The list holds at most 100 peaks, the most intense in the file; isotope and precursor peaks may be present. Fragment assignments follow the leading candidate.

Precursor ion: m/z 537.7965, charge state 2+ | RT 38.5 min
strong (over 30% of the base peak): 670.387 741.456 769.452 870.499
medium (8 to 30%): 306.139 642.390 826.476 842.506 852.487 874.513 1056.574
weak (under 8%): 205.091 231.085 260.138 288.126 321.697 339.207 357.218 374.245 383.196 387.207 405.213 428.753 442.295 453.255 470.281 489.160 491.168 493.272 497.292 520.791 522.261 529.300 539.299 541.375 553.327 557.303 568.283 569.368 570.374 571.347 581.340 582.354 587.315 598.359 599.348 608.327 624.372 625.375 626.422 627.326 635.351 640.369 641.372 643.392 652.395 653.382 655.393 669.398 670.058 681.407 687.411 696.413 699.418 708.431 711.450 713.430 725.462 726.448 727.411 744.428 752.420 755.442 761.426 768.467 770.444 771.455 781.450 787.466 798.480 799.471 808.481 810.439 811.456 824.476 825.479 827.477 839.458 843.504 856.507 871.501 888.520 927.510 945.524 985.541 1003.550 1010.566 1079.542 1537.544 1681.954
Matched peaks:
- y1, 205.091
- y2, 306.139
- y3, 405.213
- y6, 761.426
- y7, 874.513
- y8, 1003.550
- b4, 470.281
- b5, 557.303
- b6, 670.387
- b7, 769.452
- b8, 870.499
- y2-H2O, 288.126
- y3-H2O, 387.207
- y5-H2O, 587.315
- y7-H2O, 856.507
- y7-H2O^2, 428.753
- y8-H2O, 985.541
- y8-H2O^2, 493.272
- b7-NH3, 752.420
- b8-H2O, 852.487
- a5, 529.300
- a6, 642.390
- a7, 741.456
- a8, 842.506
- int. IRS-H2O, 339.207
- int. IRS, 357.218
- a6 13C, 643.392
- b7 13C, 770.444
- a8 13C, 843.504
- b8 13C, 871.501
Suggested sequence: AEIRSLVTW
Assignment confidence: very strong, 99%
Chemical formula: C49H79N13O14
Monoisotopic mass: 1073.5869 Da
Precursor mass error: -7.9 ppm
Explained intensity: 77%
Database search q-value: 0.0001

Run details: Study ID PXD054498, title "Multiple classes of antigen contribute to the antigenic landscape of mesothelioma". Taxon: Homo sapiens. Recorded for this sample: material: pleural effusion cells; clinical group: epithelioid malignant pleural mesothelioma; extract: HLA class I peptides (W6/32 immunoprecipitation). Enzyme field: none; sample not digested. The measurements were made on Bruker Daltonics timsTOF series.